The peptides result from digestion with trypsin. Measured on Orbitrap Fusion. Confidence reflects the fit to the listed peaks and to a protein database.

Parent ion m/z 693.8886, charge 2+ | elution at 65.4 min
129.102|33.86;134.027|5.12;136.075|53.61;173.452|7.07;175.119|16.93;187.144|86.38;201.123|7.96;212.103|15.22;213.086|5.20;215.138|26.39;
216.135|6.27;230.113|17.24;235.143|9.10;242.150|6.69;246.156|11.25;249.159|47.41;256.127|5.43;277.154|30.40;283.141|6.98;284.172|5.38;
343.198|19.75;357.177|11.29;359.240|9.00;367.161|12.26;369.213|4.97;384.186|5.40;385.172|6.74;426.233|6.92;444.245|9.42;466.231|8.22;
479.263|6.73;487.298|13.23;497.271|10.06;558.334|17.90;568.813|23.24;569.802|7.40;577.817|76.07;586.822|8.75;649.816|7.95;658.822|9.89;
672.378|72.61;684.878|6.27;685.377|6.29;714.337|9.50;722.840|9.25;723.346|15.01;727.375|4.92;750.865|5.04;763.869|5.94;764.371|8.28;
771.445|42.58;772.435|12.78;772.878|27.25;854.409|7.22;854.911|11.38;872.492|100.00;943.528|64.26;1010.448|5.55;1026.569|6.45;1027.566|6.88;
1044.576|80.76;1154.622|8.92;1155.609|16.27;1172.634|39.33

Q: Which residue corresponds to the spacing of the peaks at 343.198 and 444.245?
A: gap=101.047; residue=threonine (T); residue mass=101.048

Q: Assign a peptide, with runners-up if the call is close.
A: TIQTATVNAQIAR
Est. probability: 99%

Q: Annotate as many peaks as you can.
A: 175.119 = y1, 187.144 = a2, 201.123 = int(TV), 212.103 = int(QT-H2O), 215.138 = b2, 230.113 = int(QT), 242.150 = int(IQ), 246.156 = y2, 343.198 = b3, 359.240 = y3, 426.233 = b4-H2O, 444.245 = b4, 487.298 = y4, 497.271 = b5-H2O, 558.334 = y5, 577.817 = y11-H2O++, 586.822 = y11++, 672.378 = y6, 684.878 = parent-H2O++, 685.377 = parent-NH3++, 771.445 = y7, 872.492 = y8, 943.528 = y9, 1026.569 = y10-H2O, 1027.566 = y10-H2O iso1, 1044.576 = y10, 1154.622 = y11-H2O, 1155.609 = y11-NH3, 1172.634 = y11

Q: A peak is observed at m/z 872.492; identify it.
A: m/z 872.492 is y8: the last 8 residues (TVNAQIAR), charge 1+.

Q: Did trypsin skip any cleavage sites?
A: The peptide contains none.